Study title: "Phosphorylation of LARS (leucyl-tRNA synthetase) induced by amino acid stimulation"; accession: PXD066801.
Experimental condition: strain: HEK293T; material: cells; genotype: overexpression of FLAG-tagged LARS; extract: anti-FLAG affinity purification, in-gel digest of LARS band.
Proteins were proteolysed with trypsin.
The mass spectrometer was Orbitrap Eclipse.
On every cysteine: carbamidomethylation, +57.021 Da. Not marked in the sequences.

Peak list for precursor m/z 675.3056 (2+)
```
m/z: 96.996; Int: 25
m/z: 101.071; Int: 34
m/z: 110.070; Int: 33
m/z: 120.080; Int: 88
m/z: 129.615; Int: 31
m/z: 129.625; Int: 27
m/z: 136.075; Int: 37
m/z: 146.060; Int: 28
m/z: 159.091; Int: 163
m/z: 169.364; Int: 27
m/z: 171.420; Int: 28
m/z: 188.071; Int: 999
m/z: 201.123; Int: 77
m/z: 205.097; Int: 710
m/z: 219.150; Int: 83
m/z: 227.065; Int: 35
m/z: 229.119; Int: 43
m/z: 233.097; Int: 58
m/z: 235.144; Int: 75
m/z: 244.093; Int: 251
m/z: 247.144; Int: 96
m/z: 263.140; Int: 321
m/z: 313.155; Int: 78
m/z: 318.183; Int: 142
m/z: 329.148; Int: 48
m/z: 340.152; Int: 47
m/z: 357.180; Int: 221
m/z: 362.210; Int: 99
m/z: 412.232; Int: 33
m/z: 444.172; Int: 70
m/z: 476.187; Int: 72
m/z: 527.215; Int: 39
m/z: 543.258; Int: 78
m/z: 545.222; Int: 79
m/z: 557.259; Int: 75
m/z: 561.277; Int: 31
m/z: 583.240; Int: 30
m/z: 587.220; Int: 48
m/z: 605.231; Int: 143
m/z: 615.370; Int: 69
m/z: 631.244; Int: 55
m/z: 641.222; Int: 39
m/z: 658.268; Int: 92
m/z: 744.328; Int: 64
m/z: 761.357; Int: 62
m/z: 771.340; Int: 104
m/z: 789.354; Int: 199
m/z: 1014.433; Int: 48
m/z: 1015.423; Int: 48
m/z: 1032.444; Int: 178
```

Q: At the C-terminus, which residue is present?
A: Tryptophan (W)

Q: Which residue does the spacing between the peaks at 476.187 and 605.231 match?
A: The spacing of 129.044 matches glutamate (E), whose residue mass is 129.043.

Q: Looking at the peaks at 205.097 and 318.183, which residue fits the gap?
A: Observed 113.086, residue mass 113.084, matched to leucine or isoleucine (L/I).

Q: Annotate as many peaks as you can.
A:
205.097: y1
318.183: y2
561.277: y4
233.097: b2
476.187: b4
605.231: b5
789.354: b7
1032.444: b9
543.258: y4-H2O
587.220: b5-H2O
658.268: b6-H2O
771.340: b7-H2O
1014.433: b9-H2O
1015.423: b9-NH3
761.357: a7
329.148: internal QEA
357.180: internal IQD
101.071: imm(Q)
159.091: imm(W)

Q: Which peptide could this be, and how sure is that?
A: MTDQEAIQDLW
Conf.: 99%

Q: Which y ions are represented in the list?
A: y1, y2 and y4.